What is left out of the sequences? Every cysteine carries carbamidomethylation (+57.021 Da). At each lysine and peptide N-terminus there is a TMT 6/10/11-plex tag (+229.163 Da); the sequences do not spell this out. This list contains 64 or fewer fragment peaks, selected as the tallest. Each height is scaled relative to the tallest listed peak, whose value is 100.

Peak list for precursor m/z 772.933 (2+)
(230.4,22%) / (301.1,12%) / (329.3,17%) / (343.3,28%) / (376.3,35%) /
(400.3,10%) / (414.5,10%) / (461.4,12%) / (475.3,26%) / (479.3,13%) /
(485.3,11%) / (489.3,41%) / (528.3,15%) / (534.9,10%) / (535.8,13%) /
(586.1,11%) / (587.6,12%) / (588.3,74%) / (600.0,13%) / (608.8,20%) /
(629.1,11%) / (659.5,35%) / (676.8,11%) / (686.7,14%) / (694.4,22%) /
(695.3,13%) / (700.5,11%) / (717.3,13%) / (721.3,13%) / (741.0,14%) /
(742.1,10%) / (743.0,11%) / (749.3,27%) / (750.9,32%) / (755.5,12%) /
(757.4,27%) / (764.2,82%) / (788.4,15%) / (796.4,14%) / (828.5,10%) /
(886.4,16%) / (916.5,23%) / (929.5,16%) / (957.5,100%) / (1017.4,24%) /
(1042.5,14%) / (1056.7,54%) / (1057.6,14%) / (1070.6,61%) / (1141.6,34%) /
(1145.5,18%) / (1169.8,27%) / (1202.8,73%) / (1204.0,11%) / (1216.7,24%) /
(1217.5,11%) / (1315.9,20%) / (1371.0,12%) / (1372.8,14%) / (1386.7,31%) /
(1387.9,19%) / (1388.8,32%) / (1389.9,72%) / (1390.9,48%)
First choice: LGQTQAELAQTR [99%]
Matched intensity: 41%
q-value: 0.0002
Species: Paratrimastix pyriformis
Precursor neutral mass: 1543.851 Da
Fragment matches:
(230.4,22%) <unknown> / (301.1,12%) <unknown> / (329.3,17%) <unknown> / (343.3,28%) <b1> / (376.3,35%) <unknown> /
(400.3,10%) <b2> / (414.5,10%) <unknown> / (461.4,12%) <unknown> / (475.3,26%) <y4> / (479.3,13%) <unknown> /
(485.3,11%) <unknown> / (489.3,41%) <unknown> / (528.3,15%) <b3> / (534.9,10%) <unknown> / (535.8,13%) <unknown> /
(586.1,11%) <unknown> / (587.6,12%) <unknown> / (588.3,74%) <y5> / (600.0,13%) <unknown> / (608.8,20%) <unknown> /
(629.1,11%) <unknown> / (659.5,35%) <unknown> / (676.8,11%) <unknown> / (686.7,14%) <unknown> / (694.4,22%) <unknown> /
(695.3,13%) <unknown> / (700.5,11%) <unknown> / (717.3,13%) <y6> / (721.3,13%) <unknown> / (741.0,14%) <unknown> /
(742.1,10%) <unknown> / (743.0,11%) <unknown> / (749.3,27%) <unknown> / (750.9,32%) <unknown> / (755.5,12%) <unknown> /
(757.4,27%) <b5> / (764.2,82%) <precursor-18^2> / (788.4,15%) <y7> / (796.4,14%) <unknown> / (828.5,10%) <b6> /
(886.4,16%) <unknown> / (916.5,23%) <y8> / (929.5,16%) <a7> / (957.5,100%) <b7> / (1017.4,24%) <y9> /
(1042.5,14%) <unknown> / (1056.7,54%) <unknown> / (1057.6,14%) <unknown> / (1070.6,61%) <b8> / (1141.6,34%) <b9> /
(1145.5,18%) <y10> / (1169.8,27%) <unknown> / (1202.8,73%) <y11> / (1204.0,11%) <unknown> / (1216.7,24%) <unknown> /
(1217.5,11%) <unknown> / (1315.9,20%) <unknown> / (1371.0,12%) <unknown> / (1372.8,14%) <unknown> / (1386.7,31%) <unknown> /
(1387.9,19%) <unknown> / (1388.8,32%) <unknown> / (1389.9,72%) <unknown> / (1390.9,48%) <unknown>

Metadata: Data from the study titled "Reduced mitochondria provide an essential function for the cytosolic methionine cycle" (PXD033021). Material from Paratrimastix pyriformis was analysed. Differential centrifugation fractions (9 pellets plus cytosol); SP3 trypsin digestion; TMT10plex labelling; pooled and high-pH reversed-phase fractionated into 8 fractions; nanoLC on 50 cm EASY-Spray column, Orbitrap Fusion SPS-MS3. Sample conditions: material: cells; tmt channels: differential centrifugation subcellular fractions (LOPIT). Digestion: trypsin. Acquisition: CID on Orbitrap Fusion. The fragment scans are low resolution (about ±0.5 m/z).